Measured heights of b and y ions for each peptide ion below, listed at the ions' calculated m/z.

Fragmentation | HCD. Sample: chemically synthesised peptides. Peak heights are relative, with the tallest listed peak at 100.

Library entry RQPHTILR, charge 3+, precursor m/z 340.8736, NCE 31
175.119|71 y(1);
260.143|29 b(4) 2+;
285.167|92 b(2);
288.203|44 y(2);
310.667|11 b(5) 2+;
382.220|24 b(3);
401.287|47 y(3);
502.335|100 y(4);
519.279|14 b(4);
639.394|7 y(5)

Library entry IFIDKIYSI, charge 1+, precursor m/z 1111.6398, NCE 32
261.160|100 b(2);
374.244|19 b(3);
382.197|2 y(3);
489.271|28 b(4);
617.366|36 b(5);
623.376|7 y(5);
730.450|74 b(6);
738.403|5 y(6);
893.513|21 b(7);
980.545|6 b(8)

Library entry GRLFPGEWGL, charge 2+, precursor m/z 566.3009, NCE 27
132.102|14 y(1);
189.123|35 y(2);
214.130|2 b(2);
327.214|3 b(3);
375.203|17 y(3);
379.203|5 b(7) 2+;
472.243|6 b(8) 2+;
474.282|40 b(4);
500.754|19 b(9) 2+;
571.335|3 b(5);
628.357|8 b(6);
658.320|24 y(6);
757.399|100 b(7);
943.478|43 b(8);
1000.500|25 b(9)

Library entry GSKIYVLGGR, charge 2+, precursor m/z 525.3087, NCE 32
145.061|1 b(2);
175.119|2 y(1);
273.156|13 b(3);
289.162|9 y(3);
386.240|23 b(4);
402.246|15 y(4);
453.282|8 y(8) 2+;
496.798|2 y(9) 2+;
501.314|23 y(5);
549.303|3 b(5);
648.372|2 b(6);
664.378|100 y(6);
761.456|1 b(7);
777.462|47 y(7);
905.557|2 y(8)

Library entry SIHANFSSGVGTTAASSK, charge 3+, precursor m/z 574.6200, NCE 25
147.113|2 y(1);
234.145|1 y(2);
321.177|5 y(3);
338.182|2 b(3);
379.185|2 b(7) 2+;
392.214|6 y(4);
451.212|11 b(9) 2+;
463.251|9 y(5);
500.746|7 b(10) 2+;
523.262|3 b(5);
529.257|3 b(11) 2+;
564.299|17 y(6);
665.346|14 y(7);
670.331|13 b(6);
722.368|100 y(8);
757.363|10 b(7);
821.436|7 y(9);
844.395|7 b(8);
878.458|6 y(10);
901.416|52 b(9);
965.490|9 y(11);
1000.485|8 b(10)

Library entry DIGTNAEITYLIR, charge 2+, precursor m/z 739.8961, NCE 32
175.119|35 y(1);
229.118|47 b(2);
286.140|25 b(3);
288.203|22 y(2);
387.187|12 b(4);
401.287|23 y(3);
501.230|2 b(5);
564.350|35 y(4);
572.267|10 b(6);
665.398|100 y(5);
701.310|5 b(7);
778.482|100 y(6);
907.525|95 y(7);
978.562|73 y(8);
1092.605|67 y(9);
1193.652|15 y(10);
1250.674|62 y(11)

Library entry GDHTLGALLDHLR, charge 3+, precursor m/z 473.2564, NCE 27
173.056|2 b(2);
175.119|11 y(1);
213.135|20 y(3) 2+;
270.648|12 y(4) 2+;
288.203|13 y(2);
310.115|15 b(3);
326.656|4 b(7) 2+;
327.190|30 y(5) 2+;
383.198|5 b(8) 2+;
383.732|17 y(6) 2+;
411.162|10 b(4);
419.251|6 y(7) 2+;
425.262|47 y(3);
439.740|1 b(9) 2+;
447.761|18 y(8) 2+;
504.303|18 y(9) 2+;
524.246|6 b(5);
540.289|100 y(4);
554.827|20 y(10) 2+;
565.783|4 b(11) 2+;
581.268|8 b(6);
623.357|4 y(11) 2+;
652.305|63 b(7);
653.373|63 y(5);
765.389|40 b(8);
837.494|2 y(7);
878.473|3 b(9);
894.516|13 y(8);
993.500|3 b(10)

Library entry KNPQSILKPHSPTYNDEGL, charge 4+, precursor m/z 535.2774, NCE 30
132.102|78 y(1);
189.123|62 y(2);
243.145|8 b(2);
391.232|3 b(7) 2+;
443.254|2 b(12) 3+;
468.257|5 b(4);
476.937|12 b(13) 3+;
531.291|12 b(14) 3+;
555.289|8 b(5);
569.306|21 b(15) 3+;
572.335|9 b(10) 2+;
607.648|100 b(16) 3+;
615.851|7 b(11) 2+;
632.655|4 y(17) 3+;
650.662|5 b(17) 3+;
668.373|12 b(6);
670.669|4 y(18) 3+;
714.902|12 b(13) 2+;
796.433|16 b(14) 2+;
853.455|16 b(15) 2+;
910.968|23 b(16) 2+

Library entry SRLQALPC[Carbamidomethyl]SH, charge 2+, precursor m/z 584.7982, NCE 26
156.077|44 y(1);
243.109|28 y(2);
500.192|83 y(4);
556.320|11 b(5);
613.276|6 y(5);
669.404|100 b(6);
926.488|28 b(8);
1013.520|44 b(9)

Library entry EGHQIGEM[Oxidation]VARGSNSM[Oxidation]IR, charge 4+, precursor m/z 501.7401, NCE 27
175.119|10 y(1);
187.071|15 b(2);
261.639|4 y(4) 2+;
288.203|10 y(2);
362.176|6 y(6) 2+;
376.172|6 b(7) 2+;
418.541|19 y(11) 3+;
435.238|8 y(3);
449.690|8 b(8) 2+;
452.189|12 b(4);
480.562|6 y(13) 3+;
504.256|83 y(9) 2+;
522.270|4 y(4);
553.790|100 y(10) 2+;
565.273|10 b(5);
572.919|15 b(16) 3+;
622.294|12 b(6);
627.308|77 y(11) 2+;
636.313|8 y(5);
691.829|13 y(12) 2+;
720.340|15 y(13) 2+;
751.337|17 b(7)

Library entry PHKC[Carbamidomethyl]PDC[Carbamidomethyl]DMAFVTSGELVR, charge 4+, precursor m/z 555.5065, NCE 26
175.119|4 y(1);
235.119|5 b(2);
274.187|4 y(2);
330.687|6 y(6) 2+;
368.166|1 b(6) 2+;
381.211|11 y(7) 2+;
387.271|11 y(3);
505.695|3 b(8) 2+;
516.314|10 y(4);
520.553|8 b(13) 3+;
571.215|4 b(9) 2+;
573.336|44 y(5);
606.733|49 b(10) 2+;
660.367|47 y(6);
680.268|100 b(11) 2+;
729.802|29 b(12) 2+;
761.415|48 y(7);
780.326|5 b(13) 2+;
860.484|4 y(8)

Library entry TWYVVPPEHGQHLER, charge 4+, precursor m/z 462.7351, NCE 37
175.119|21 y(1);
277.656|3 y(4) 2+;
288.134|46 b(2);
304.162|8 y(2);
368.184|7 y(9) 3+;
370.196|4 y(6) 2+;
400.535|18 y(10) 3+;
417.246|11 y(3);
438.725|54 y(7) 2+;
451.198|15 b(3);
503.247|11 y(8) 2+;
550.266|3 b(4);
551.773|84 y(9) 2+;
554.305|15 y(4);
600.299|100 y(10) 2+;
682.363|8 y(5);
739.385|46 y(6);
876.443|29 y(7);
1005.486|15 y(8);
1102.539|35 y(9);
1199.592|1 y(10)

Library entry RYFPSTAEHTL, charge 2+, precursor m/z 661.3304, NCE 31
233.150|12 y(2);
370.208|9 y(3);
467.240|7 b(3);
545.259|44 b(9) 2+;
595.783|34 b(10) 2+;
752.373|7 b(6);
823.410|16 b(7);
952.452|100 b(8);
1089.511|8 b(9)